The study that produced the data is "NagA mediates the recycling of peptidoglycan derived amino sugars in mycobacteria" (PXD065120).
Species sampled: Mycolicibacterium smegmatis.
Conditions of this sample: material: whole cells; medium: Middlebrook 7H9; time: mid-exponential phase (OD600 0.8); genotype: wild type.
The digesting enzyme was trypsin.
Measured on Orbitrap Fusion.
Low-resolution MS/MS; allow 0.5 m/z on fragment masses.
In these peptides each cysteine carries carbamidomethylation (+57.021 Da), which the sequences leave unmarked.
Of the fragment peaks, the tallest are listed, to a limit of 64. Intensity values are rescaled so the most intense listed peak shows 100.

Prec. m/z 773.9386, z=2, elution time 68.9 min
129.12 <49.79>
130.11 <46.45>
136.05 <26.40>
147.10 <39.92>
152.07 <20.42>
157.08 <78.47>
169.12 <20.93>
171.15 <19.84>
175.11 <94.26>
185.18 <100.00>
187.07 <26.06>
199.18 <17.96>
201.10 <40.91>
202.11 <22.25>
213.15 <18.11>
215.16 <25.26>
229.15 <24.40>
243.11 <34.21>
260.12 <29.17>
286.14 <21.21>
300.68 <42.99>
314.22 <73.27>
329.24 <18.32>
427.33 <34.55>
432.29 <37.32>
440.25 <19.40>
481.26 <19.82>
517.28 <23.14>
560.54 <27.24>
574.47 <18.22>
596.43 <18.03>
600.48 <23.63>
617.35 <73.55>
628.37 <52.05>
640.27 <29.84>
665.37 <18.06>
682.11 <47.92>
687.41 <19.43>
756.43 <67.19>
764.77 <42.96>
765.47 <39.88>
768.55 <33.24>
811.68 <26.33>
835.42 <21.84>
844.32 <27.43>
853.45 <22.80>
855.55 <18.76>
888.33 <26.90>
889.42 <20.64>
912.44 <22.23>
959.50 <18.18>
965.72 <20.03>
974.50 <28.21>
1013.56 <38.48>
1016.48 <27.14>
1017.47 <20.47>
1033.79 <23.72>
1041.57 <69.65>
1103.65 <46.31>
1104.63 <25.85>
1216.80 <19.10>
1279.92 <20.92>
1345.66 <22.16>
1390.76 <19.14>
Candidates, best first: {"AIELSGASNLLFRR": "90%"}
Mods: none
Elemental formula: C68H115N21O20
Precursor error: -0.1 ppm
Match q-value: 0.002
Protein: 2,3,4,5-tetrahydropyridine-2,6-dicarboxylate N-succinyltransferase (dapD, A0R2G5)
Protein positions: 275-288
Neutral mass: 1545.863 Da
Order taken from the database: A1-I2, G6-R13
Assigned peaks:
129.12 <49.79> "?"
130.11 <46.45> "?"
136.05 <26.40> "?"
147.10 <39.92> "?"
152.07 <20.42> "?"
157.08 <78.47> "a2+ or y1-H2O+"
169.12 <20.93> "?"
171.15 <19.84> "?"
175.11 <94.26> "y1+"
185.18 <100.00> "b2+"
187.07 <26.06> "?"
199.18 <17.96> "?"
201.10 <40.91> "?"
202.11 <22.25> "?"
213.15 <18.11> "?"
215.16 <25.26> "?"
229.15 <24.40> "?"
243.11 <34.21> "?"
260.12 <29.17> "?"
286.14 <21.21> "a3+"
300.68 <42.99> "?"
314.22 <73.27> "b3+"
329.24 <18.32> "?"
427.33 <34.55> "b4+"
432.29 <37.32> "?"
440.25 <19.40> "?"
481.26 <19.82> "?"
517.28 <23.14> "y9++"
560.54 <27.24> "?"
574.47 <18.22> "y4-NH3+"
596.43 <18.03> "?"
600.48 <23.63> "?"
617.35 <73.55> "y11++"
628.37 <52.05> "?"
640.27 <29.84> "?"
665.37 <18.06> "?"
682.11 <47.92> "y12++"
687.41 <19.43> "?"
756.43 <67.19> "?"
764.77 <42.96> "p-H2O++"
765.47 <39.88> "?"
768.55 <33.24> "?"
811.68 <26.33> "?"
835.42 <21.84> "?"
844.32 <27.43> "?"
853.45 <22.80> "?"
855.55 <18.76> "?"
888.33 <26.90> "?"
889.42 <20.64> "?"
912.44 <22.23> "?"
959.50 <18.18> "y8-NH3+"
965.72 <20.03> "?"
974.50 <28.21> "?"
1013.56 <38.48> "?"
1016.48 <27.14> "?"
1017.47 <20.47> "?"
1033.79 <23.72> "y9+"
1041.57 <69.65> "?"
1103.65 <46.31> "?"
1104.63 <25.85> "?"
1216.80 <19.10> "b12+ or y11-NH3+"
1279.92 <20.92> "?"
1345.66 <22.16> "?"
1390.76 <19.14> "?"